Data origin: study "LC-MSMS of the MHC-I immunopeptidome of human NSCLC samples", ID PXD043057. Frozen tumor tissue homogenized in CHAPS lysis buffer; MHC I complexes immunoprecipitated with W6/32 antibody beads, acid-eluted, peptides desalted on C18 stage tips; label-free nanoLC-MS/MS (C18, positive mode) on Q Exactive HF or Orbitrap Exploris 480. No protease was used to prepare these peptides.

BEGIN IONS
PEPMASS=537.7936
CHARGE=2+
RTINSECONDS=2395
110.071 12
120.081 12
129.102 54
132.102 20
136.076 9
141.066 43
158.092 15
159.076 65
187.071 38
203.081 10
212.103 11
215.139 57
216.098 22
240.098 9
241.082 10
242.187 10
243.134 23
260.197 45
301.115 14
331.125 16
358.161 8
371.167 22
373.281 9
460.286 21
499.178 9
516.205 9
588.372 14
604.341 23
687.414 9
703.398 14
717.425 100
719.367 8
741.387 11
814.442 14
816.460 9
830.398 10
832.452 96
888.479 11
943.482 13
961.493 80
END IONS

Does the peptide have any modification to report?
No, there is none to report.

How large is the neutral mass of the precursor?
Take the m/z, subtract 1.00728, multiply what remains by 2, and you get 1073.573 Da.

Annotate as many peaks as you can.
132.102: y1 +L
604.341: y5
717.425: y6 +I
832.452: y7 +D
961.493: y8 +E
243.134: b2 +IE
358.161: b3 +D
741.387: b6 +IRN
943.482: b8 +TT
814.442: y7-H2O
215.139: a2
216.098: internal-NT

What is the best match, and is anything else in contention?
- IEDIRNTTL - 0.99
Further peaks fit a co-eluting peptide: GENADSQIKL [z=2] - b2 187.071, y2 260.197, b3 301.115, y3 373.281, y5 588.372, y6 703.398, y8 888.479